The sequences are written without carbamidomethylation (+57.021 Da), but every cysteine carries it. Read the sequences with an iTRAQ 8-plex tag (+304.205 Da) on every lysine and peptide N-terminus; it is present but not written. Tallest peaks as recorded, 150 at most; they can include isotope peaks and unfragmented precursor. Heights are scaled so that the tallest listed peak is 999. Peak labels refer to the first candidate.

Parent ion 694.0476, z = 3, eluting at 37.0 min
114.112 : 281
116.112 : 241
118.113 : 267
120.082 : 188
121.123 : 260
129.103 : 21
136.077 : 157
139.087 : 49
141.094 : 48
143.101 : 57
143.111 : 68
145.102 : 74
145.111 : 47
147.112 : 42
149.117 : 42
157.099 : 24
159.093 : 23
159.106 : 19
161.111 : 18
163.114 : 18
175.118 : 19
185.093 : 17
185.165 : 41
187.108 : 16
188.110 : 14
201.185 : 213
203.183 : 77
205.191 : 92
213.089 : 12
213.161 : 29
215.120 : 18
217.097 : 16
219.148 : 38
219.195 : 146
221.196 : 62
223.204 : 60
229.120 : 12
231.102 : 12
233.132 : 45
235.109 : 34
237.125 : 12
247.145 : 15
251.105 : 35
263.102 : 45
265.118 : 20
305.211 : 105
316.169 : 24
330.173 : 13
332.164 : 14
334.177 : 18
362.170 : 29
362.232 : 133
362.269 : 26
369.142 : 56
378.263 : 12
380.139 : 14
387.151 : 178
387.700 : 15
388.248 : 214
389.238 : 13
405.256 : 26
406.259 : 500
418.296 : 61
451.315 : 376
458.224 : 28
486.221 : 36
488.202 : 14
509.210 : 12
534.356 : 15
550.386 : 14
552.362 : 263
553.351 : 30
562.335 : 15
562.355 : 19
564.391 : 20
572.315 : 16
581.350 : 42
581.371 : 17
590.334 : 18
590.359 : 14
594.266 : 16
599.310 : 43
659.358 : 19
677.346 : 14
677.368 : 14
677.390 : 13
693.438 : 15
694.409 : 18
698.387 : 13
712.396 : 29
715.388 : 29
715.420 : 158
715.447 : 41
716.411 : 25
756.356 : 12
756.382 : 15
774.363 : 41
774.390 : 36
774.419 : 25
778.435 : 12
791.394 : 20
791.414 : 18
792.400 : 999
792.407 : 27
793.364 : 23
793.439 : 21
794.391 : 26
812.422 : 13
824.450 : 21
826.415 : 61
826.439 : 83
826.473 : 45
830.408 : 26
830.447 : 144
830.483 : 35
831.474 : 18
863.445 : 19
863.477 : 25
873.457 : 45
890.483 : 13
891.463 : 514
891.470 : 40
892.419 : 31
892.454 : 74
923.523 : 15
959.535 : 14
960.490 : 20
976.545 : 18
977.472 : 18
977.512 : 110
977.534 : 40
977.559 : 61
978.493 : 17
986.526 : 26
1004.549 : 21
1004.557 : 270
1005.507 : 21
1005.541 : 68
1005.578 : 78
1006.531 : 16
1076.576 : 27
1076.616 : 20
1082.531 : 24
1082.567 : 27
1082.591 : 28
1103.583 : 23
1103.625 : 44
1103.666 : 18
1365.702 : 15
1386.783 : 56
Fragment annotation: 451.315 [y1 +K]; 552.362 [y2 +T]; 715.420 [y3 +Y]; 830.447 [y4 +D]; 977.534 [y5 +F]; 1076.576 [y6 +V]; 406.259 [b1 +T]; 590.334 [b3 +PS]; 677.368 [b4 +S]; 792.407 [b5 +D]; 891.470 [b6 +V]; 1004.557 [b7 +L]; 1103.625 [b8 +V]; 1365.702 [b10 +FD]; 534.356 [y2-H2O]; 698.387 [y3-NH3]; 960.490 [y5-NH3]; 659.358 [b4-H2O]; 774.390 [b5-H2O]; 873.457 [b6-H2O]; 986.526 [b7-H2O]; 378.263 [a1]; 562.355 [a3]; 863.477 [a6]; 362.170 [VFD internal]; 387.151 [PSSD internal]; 486.221 [PSSDV internal]; 136.077 [immonium Y]; 305.211 [whole tag]; 114.112 [reporter]; 116.112 [reporter]; 118.113 [reporter]; 121.123 [reporter]
Sequence: TPSSDVLVFDYTK 0.99
Modified residues: only the fixed ones | Formula: C81[13C]14H150N20[15N]2O29 | Theoretical neutral mass: 2079.1349 Da | Error: -6.7 ppm | Share of listed intensity explained: 39% | Measured neutral mass: 2079.121 Da | Order not shown by the fragments: P2-S3

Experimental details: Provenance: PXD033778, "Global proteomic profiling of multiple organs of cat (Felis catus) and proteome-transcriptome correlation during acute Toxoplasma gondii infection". The sample was sourced from Felis catus. The sample: time: 7 days post-infection. The digest was prepared with trypsin. Instrument used: TripleTOF 5600.